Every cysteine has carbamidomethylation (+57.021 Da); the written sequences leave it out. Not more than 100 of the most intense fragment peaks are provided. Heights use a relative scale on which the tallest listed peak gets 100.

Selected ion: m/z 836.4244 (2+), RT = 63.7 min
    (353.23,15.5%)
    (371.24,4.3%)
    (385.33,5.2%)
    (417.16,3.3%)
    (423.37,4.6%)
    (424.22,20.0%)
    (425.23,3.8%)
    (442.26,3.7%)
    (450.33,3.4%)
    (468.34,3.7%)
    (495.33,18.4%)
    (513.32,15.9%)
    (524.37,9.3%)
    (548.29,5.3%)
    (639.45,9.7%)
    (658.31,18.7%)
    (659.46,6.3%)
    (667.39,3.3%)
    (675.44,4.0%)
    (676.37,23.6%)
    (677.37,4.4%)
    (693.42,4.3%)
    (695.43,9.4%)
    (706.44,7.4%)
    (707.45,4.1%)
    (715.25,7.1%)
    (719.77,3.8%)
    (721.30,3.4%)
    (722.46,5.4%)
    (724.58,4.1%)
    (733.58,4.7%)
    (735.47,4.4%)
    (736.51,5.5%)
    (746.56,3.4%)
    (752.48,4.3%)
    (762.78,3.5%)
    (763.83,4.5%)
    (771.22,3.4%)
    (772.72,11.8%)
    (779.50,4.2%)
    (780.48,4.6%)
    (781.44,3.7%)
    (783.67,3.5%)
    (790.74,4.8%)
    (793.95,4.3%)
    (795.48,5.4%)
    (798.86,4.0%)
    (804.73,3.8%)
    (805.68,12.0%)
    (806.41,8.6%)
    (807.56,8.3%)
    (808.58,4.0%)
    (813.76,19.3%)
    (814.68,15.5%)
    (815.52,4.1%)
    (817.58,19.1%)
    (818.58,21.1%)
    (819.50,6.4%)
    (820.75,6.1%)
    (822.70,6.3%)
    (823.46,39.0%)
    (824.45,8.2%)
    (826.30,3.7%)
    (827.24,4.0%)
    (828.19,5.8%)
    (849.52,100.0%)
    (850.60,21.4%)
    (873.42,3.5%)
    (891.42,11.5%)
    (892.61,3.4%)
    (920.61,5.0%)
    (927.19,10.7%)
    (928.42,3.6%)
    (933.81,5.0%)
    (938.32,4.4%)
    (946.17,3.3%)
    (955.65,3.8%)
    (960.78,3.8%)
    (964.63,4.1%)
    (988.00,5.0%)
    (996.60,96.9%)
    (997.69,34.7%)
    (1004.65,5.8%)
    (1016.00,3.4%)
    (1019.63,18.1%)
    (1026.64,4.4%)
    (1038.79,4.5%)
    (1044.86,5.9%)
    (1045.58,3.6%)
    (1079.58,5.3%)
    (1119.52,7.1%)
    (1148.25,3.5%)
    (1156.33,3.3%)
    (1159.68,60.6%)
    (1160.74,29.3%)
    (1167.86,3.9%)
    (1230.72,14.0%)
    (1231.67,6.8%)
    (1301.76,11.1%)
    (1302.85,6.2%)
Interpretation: ELQAAYFPLDTFTR, 99%
Share of listed intensity explained: 58% | Backbone bonds with an ion: 9 of 13 | Protein: Uncharacterized protein (Tb10.70.4850, Q38BW5) | Location: 110-123 | Species: Trypanosoma brucei | Neutral mass: 1670.834 Da | Residues the ladder does not order: E1-Q3, F12-R14
Peaks accounted for:
y7: 849.52
y8: 996.60
y9: 1159.68
b7: 823.46
y8 M+1: 997.69
y9 M+1: 1160.74
b6: 676.37
y7 M+1: 850.60
b4-H2O: 424.22
b6-H2O: 658.31
b5-H2O: 495.33
b5: 513.32
b3-H2O: 353.23
y10: 1230.72
y11: 1301.76
y5: 639.45
y4: 524.37
b7-NH3: 806.41
b7 M+1: 824.45
y11 M+1: 1302.85
a7: 795.48
b8: 920.61
y3: 423.37
y6-NH3: 735.47
b6 M+1: 677.37
b3: 371.24
y6: 752.48
b4: 442.26

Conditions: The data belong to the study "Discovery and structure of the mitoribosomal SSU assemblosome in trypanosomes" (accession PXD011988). Sampled organism(s): Trypanosoma brucei brucei TREU927. Sample conditions: strain: TREU927; material: affinity-purified mitoribosomal small subunit assembly intermediate. Protease used: trypsin. Run on LTQ Orbitrap Elite. Low-resolution MS/MS; allow 0.5 m/z on fragment masses.